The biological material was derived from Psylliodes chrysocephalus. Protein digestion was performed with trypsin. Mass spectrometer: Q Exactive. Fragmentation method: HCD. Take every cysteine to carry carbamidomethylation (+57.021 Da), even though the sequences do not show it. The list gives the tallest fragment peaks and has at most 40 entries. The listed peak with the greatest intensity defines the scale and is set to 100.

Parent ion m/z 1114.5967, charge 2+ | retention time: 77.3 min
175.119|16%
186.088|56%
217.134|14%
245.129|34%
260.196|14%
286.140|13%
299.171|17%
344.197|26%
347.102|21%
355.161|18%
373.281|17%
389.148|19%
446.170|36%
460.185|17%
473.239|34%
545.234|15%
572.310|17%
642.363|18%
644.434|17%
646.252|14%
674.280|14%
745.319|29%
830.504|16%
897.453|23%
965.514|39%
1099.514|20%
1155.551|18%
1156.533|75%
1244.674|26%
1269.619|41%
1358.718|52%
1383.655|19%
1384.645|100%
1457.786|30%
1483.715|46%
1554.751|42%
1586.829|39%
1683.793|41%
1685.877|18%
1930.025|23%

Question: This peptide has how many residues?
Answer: The peptide has 21 residues.

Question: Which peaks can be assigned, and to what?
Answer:
m/z 260.196: y(2)
m/z 373.281: y(3)
m/z 644.434: y(6)
m/z 830.504: y(8)
m/z 1244.674: y(12)
m/z 1358.718: y(13)
m/z 1457.786: y(14)
m/z 1586.829: y(15)
m/z 1930.025: y(18)
m/z 965.514: y(18)^2+
m/z 186.088: b(2)
m/z 299.171: b(3)
m/z 642.363: b(6)
m/z 344.197: int. PFV
m/z 473.239: int. PFVE
m/z 572.310: int. PFVEV

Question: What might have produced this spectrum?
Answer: GQLPFVEVNGDEIADSAIIIK, 99%

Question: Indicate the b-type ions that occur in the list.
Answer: b2, b3 and b6.

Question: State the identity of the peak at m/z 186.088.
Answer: m/z 186.088 = b(2); the first 2 residues (GQ), charge 1+.